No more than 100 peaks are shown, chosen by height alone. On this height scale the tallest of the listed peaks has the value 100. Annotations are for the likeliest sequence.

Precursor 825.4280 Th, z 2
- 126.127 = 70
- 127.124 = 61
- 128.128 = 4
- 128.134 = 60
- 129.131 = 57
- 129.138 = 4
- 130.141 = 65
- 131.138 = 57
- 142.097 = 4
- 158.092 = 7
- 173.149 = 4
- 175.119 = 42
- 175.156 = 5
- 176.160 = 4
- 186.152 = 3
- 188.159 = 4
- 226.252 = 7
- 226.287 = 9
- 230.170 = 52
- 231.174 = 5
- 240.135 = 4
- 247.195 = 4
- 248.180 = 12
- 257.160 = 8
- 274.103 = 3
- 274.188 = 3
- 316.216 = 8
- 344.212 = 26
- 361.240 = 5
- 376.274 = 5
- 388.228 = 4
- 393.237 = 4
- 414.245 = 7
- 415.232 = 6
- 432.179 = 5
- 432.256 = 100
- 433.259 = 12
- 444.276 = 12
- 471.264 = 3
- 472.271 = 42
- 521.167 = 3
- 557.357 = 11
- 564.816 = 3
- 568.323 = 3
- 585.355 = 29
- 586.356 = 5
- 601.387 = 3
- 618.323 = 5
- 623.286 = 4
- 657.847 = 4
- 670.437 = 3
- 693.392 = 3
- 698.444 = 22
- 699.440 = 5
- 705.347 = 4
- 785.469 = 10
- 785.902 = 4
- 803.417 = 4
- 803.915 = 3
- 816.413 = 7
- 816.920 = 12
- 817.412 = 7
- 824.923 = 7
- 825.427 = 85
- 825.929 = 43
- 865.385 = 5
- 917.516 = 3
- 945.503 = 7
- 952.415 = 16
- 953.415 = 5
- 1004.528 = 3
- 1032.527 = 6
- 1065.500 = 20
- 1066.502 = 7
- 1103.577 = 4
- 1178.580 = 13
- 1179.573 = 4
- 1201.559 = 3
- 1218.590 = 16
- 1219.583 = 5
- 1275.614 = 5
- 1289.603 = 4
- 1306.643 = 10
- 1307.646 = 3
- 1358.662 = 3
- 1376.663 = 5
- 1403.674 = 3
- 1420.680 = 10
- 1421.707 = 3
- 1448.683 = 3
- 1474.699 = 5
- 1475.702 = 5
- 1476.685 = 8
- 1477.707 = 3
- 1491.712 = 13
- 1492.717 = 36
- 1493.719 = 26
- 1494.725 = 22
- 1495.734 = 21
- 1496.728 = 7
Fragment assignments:
mz,ion
175.12,y1
274.19,y2
432.26,y4
618.32,y6
705.35,y7
865.39,y8
952.42,y9
1065.50,y10
1178.58,y11
1306.64,y12
344.21,b1
472.27,b2
585.36,b3
698.44,b4
785.47,b5
945.50,b6
1032.53,b7
1103.58,b8
1218.59,b9
1275.61,b10
1376.66,b11
158.09,y1-NH3
257.16,y2-NH3
414.25,y4-H2O
415.23,y4-NH3
1289.60,y12-NH3
568.32,b3-NH3
1201.56,b9-NH3
1358.66,b11-H2O
316.22,a1
444.28,a2
557.36,a3
816.41,p-H2O(2+)
816.92,p-NH3(2+)
825.43,p(2+)
274.10,int. SAD
230.17,whole tag
126.13,tag reporter
127.12,tag reporter
128.13,tag reporter
128.13,tag reporter
129.13,tag reporter
129.14,tag reporter
130.14,tag reporter
131.14,tag reporter
231.17,whole tag isotope
433.26,y4 isotope
586.36,b3 isotope
825.93,p(2+) isotope
953.42,y9 isotope
1066.50,y10 isotope
1179.57,y11 isotope
1219.58,b9 isotope
1307.65,y12 isotope
Sequences that fit:
  (+229.16)-NQLLSC(+57.02)SADGTVR 0.99
PTMs: a TMT 6/10/11-plex tag on the N-terminus and carbamidomethylation on C6 | Formula: C64[13C]4H117N20[15N]O24S | Calculated monoisotopic mass: 1648.8406 Da | Error: +0.5 ppm | Intensity explained: 78% | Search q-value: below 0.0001 | Protein match: Striatin-3 (STRN3, Q13033) | Position in protein: 599-611 | Species: Homo sapiens | Neutral mass: 1648.841 Da | Stretches of unproven order: none

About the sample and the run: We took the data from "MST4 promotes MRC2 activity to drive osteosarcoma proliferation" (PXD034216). Source organism: Homo sapiens. The sample: strain: SaOS-2; material: osteosarcoma cells; tmt mix: MST4 overexpression and empty vector control, three replicates each. The proteins had been digested by trypsin. MS/MS on Orbitrap Fusion, fragmentation by HCD.